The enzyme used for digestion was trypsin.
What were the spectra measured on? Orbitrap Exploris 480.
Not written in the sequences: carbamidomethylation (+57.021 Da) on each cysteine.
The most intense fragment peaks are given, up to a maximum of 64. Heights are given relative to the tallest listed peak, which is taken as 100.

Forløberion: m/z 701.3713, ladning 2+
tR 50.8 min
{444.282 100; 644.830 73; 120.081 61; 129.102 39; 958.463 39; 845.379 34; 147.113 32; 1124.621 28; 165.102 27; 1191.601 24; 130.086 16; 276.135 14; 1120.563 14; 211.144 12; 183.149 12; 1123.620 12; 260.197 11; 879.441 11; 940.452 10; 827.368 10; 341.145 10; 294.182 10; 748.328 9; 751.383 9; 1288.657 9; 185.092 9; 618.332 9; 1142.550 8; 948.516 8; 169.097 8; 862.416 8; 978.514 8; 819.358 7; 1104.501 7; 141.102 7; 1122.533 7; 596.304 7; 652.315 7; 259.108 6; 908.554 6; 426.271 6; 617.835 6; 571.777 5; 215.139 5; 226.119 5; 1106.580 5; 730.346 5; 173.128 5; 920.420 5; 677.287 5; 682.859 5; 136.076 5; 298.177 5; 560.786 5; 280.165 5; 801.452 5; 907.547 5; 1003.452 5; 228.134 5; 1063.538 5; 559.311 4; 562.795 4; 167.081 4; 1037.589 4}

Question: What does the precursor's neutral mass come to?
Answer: Applying (m/z − 1.00728) × 2 yields 1400.728 Da.

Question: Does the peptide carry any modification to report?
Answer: The answer is no.

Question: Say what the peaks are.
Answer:
- y1, 147.113
- y2, 260.197
- y4, 444.282
- y5, 559.311
- y7, 801.452
- y8, 948.516
- y9, 1063.538
- y10, 1120.563
- y10^2+, 560.786
- y11, 1191.601
- y11^2+, 596.304
- y12, 1288.657
- y12^2+, 644.830
- b2, 211.144
- b9, 958.463
- b11, 1142.550
- b11^2+, 571.777
- y1-H2O, 129.102
- y1-NH3, 130.086
- y4-H2O, 426.271
- b9-H2O, 940.452
- a2, 183.149
- PA-CO internal, 141.102
- PS-H2O internal, 167.081
- PA internal, 169.097
- PS internal, 185.092
- PAG internal, 226.119
- PSI-H2O internal, 280.165
- PSI internal, 298.177
- PAGD internal, 341.145
- Imm-F, 120.081

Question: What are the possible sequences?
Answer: IPAGDFNKDPSIK
Confidence: 0.99

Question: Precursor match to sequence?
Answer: Calc. m/z 701.3723, error -1.4 ppm.